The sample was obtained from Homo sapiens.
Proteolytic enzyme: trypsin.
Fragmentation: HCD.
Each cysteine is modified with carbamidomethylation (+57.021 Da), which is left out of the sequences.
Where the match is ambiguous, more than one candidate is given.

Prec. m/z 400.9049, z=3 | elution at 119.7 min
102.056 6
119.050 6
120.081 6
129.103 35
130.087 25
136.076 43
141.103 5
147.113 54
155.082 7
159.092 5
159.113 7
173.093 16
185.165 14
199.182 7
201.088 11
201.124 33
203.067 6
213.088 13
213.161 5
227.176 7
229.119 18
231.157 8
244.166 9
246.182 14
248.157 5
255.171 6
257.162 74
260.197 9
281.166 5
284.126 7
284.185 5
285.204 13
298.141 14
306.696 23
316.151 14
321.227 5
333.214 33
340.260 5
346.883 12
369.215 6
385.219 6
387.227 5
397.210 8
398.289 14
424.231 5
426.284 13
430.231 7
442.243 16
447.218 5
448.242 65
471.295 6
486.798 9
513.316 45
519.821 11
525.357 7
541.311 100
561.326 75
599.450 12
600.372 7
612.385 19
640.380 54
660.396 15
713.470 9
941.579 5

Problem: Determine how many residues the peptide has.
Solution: 11 residues in total.

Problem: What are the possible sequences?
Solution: DIRGVVLDSVK
Match confidence: 99%

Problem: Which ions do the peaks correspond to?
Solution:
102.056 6 ?
119.050 6 ?
120.081 6 ?
129.103 35 y1-H2O
130.087 25 y1-NH3
136.076 43 ?
141.103 5 ?
147.113 54 y1
155.082 7 ?
159.092 5 ?
159.113 7 ?
173.093 16 ?
185.165 14 VL-CO internal
199.182 7 ?
201.088 11 ?
201.124 33 a2
203.067 6 DS internal
213.088 13 ?
213.161 5 VL internal
227.176 7 ?
229.119 18 b2
231.157 8 ?
244.166 9 ?
246.182 14 y2
248.157 5 ?
255.171 6 ?
257.162 74 ?
260.197 9 ?
281.166 5 y5^2+
284.126 7 ?
284.185 5 ?
285.204 13 ?
298.141 14 LDS-H2O internal
306.696 23 ?
316.151 14 LDS internal
321.227 5 ?
333.214 33 y3
340.260 5 ?
346.883 12 ?
369.215 6 ?
385.219 6 b3
387.227 5 ?
397.210 8 ?
398.289 14 ?
424.231 5 b4-H2O
426.284 13 IRGV internal
430.231 7 y4-H2O
442.243 16 b4
447.218 5 ?
448.242 65 y4
471.295 6 ?
486.798 9 y9^2+
513.316 45 a5
519.821 11 ?
525.357 7 ?
541.311 100 b5
561.326 75 y5
599.450 12 ?
600.372 7 ?
612.385 19 a6
640.380 54 b6
660.396 15 y6
713.470 9 ?
941.579 5 ?

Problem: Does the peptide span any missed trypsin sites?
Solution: Yes; the enzyme missed 1, after R3.

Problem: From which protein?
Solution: Rab15 effector protein (REP15, Q6BDI9), residues 174 to 184.

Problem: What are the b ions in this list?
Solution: b2, b3, b4, b5 and b6.

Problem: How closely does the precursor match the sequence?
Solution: Calculated m/z 400.9031 implies an error of +4.6 ppm.